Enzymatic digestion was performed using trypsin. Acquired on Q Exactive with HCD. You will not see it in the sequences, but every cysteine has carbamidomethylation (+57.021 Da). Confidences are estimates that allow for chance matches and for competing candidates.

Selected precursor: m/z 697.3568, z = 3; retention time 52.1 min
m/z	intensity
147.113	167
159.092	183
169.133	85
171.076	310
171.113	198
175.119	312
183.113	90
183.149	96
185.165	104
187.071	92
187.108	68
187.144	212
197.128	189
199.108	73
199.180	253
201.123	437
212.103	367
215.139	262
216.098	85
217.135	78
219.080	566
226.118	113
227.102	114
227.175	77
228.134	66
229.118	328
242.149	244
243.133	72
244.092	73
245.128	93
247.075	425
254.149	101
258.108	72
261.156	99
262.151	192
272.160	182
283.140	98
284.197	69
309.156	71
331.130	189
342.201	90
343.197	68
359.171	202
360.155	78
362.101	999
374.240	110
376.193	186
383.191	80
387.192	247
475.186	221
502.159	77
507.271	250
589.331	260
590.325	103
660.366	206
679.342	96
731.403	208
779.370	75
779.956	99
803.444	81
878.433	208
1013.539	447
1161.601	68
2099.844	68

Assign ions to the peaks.
y1 (147.113), a2 (219.080), internal-GIA (242.149), b2 (247.075), internal-ITG-H2O (254.149), y2 (261.156), internal-ITG (272.160), internal-PNA (283.140), internal-DLI (342.201), internal-TGIA (343.197), internal-FPN (359.171), internal-MDL (360.155), b3 (362.101), y3 (374.240), b4 (475.186), y10(2+) (507.271), y5 (589.331), y6 (660.366), y7 (731.403), y10 (1013.539)

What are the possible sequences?
DMDLITGIAFPNAAASQLNK, confident, 99%

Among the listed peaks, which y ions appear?
y1, y2, y3, y5, y6, y7 and y10.